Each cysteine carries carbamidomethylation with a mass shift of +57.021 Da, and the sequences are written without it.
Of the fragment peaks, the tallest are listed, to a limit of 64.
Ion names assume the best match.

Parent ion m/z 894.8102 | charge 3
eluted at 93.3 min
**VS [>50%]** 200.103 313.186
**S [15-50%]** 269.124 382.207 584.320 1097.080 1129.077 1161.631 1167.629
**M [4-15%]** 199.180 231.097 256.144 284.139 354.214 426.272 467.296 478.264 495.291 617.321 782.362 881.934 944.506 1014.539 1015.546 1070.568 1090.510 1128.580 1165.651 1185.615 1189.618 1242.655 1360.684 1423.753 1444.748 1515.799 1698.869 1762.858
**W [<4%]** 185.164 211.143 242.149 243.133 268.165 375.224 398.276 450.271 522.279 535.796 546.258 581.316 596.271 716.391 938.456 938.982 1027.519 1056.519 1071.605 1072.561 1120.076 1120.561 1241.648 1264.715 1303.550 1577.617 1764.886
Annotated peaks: y3 (375.224), y5 (617.321), y6 (716.391), y10 (1070.568), y10(2+) (535.796), y11 (1167.629), y11(2+) (584.320), y16 (1762.858), y16(2+) (881.934), y21(2+) (1129.077), y22(2+) (1185.615), b2 (200.103), b3 (313.186), b4 (426.272), b14 (1515.799), y9-H2O(2+) (478.264), y16-CH4SO (1698.869), y21-CH4SO(2+) (1097.080), y21-H2O(2+) (1120.076), y21-NH3(2+) (1120.561), a4 (398.276), IP internal (211.143), QL internal (242.149), IPG internal (268.165), PGN internal (269.124), IPGN internal (382.207), PGNIL internal (495.291)
Peptide matches:
- AQLIPGNILPLESM[Oxidation]PPGTVVNQVEK plus a sodium ion in place of a proton (+21.982 Da), site not determined, 0.40
- other, 0.60

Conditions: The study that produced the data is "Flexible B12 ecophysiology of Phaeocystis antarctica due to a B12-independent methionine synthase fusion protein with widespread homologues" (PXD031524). Species of origin: Phaeocystis antarctica. The peptides result from digestion with trypsin. Data were collected on Q Exactive.